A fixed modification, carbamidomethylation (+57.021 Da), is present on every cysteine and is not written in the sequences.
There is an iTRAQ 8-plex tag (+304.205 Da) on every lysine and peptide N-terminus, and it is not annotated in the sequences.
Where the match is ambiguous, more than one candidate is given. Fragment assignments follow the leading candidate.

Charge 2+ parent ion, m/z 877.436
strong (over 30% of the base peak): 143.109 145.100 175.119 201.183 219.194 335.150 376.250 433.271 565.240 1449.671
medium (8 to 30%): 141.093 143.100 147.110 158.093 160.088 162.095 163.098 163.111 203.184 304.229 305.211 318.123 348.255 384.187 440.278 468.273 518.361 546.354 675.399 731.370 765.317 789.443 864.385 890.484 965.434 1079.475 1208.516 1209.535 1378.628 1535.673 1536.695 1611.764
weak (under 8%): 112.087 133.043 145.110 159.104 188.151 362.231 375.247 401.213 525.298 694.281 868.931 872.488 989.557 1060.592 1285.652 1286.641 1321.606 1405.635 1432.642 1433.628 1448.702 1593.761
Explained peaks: 175.119 [y1 +R] | 335.150 [y2 +C] | 565.240 [y4 +TE] | 694.281 [y5 +E] | 765.317 [y6 +A] | 864.385 [y7 +V] | 965.434 [y8 +T] | 1079.475 [y9 +N] | 1208.516 [y10 +E] | 1321.606 [y11 +L] | 1378.628 [y12 +G] | 376.250 [b1 +A] | 433.271 [b2 +G] | 546.354 [b3 +L] | 675.399 [b4 +E] | 789.443 [b5 +N] | 890.484 [b6 +T] | 989.557 [b7 +V] | 1060.592 [b8 +A] | 158.093 [y1-NH3] | 318.123 [y2-NH3] | 348.255 [a1] | 518.361 [a3] | 868.931 [precursor-NH3++] | 112.087 [imm(R-NH3)] | 133.043 [imm(C(cam))] | 305.211 [whole tag]
Match: AGLENTVAETECR
Conf.: 0.99
Modifications: only the fixed ones | Theoretical neutral mass: 1752.8619 Da | Backbone bonds with an ion: 11 of 12 | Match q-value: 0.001 | Taxon: Homo sapiens | Precursor neutral mass: 1752.857 Da | Order not fixed by the main ion series: T10-E11

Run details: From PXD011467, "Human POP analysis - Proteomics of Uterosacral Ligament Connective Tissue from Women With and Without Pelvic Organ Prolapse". The analysed material came from Homo sapiens. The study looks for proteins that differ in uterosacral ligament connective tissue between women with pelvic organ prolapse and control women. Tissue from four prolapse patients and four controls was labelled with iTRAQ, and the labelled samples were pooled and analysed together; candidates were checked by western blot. Recorded for this sample: material: uterosacral ligament connective tissue. The proteins were cleaved with trypsin. Acquired on Q Exactive.